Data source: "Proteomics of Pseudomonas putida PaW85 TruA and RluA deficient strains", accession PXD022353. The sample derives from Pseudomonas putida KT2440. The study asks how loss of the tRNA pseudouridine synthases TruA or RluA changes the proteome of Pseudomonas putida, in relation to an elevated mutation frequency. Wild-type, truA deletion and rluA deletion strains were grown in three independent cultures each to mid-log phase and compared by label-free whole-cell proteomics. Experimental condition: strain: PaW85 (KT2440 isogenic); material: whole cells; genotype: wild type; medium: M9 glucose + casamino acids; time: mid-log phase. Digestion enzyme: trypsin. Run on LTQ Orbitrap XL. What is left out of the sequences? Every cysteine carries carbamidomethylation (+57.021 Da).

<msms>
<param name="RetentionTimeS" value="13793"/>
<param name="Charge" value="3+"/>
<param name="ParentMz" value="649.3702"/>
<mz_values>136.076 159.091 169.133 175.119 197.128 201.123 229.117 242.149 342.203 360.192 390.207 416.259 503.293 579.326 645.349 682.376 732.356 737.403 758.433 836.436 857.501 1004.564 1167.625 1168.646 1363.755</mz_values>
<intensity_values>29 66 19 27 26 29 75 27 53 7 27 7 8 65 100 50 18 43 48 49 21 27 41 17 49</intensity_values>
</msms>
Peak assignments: 175.119 y1 +R, 645.349 y5, 758.433 y6 +L, 857.501 y7 +V, 1004.564 y8 +F, 1167.625 y9 +Y, 1363.755 y11 +PV, 682.376 y11(2+), 229.117 b2 +ID, 342.203 b3 +I, 201.123 a2, 169.133 int PV-CO, 197.128 int PV, 242.149 int LQ, 360.192 int PVY, 136.076 Y immonium
ID: IDILQPVYFVLPNMKR
Match confidence: 99%
Modified residues: none
Molecular formula: C92H148N22O22S
Monoisotopic mass: 1945.0859 Da
Precursor error: +1.5 ppm
Matched intensity: 68%
Source protein: Phenylalanine-4-hydroxylase (phhA, Q88EH3)
Protein positions: 215-230
Taxon: Pseudomonas putida
Precursor neutral mass: 1945.089 Da
Residues whose order the peaks leave open: I1-D2, L4-Q5, P6-V7, P12-K15